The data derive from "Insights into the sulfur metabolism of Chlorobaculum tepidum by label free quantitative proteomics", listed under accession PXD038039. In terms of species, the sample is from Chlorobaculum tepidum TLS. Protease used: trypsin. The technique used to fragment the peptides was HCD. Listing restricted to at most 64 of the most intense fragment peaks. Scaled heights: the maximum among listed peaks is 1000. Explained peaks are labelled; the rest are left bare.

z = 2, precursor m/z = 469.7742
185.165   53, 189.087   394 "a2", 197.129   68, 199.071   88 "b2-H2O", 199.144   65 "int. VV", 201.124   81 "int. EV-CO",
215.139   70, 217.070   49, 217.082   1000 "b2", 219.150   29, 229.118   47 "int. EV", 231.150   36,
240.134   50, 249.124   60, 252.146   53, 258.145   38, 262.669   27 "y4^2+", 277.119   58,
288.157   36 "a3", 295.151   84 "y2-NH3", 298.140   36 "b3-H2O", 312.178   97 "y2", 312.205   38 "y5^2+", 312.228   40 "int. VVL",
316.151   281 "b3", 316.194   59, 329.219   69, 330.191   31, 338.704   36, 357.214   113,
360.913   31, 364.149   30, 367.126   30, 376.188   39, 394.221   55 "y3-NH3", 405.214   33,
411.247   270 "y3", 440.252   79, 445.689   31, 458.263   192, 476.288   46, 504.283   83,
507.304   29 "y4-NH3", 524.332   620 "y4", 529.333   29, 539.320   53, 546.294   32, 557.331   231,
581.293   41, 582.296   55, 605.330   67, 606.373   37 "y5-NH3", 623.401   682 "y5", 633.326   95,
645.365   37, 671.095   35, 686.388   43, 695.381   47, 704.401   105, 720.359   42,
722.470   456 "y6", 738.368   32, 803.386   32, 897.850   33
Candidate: SEVVLVHR
Match probability: 99%
Calculated monoisotopic mass: 937.5345 Da; Share of listed intensity explained: 64%; Bonds covered: 5 of 7; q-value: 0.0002; Protein: Thioredoxin reductase (trxB, Q8KE48); Measured neutral mass: 937.534 Da; Stretches of unproven order: S1-E2, H7-R8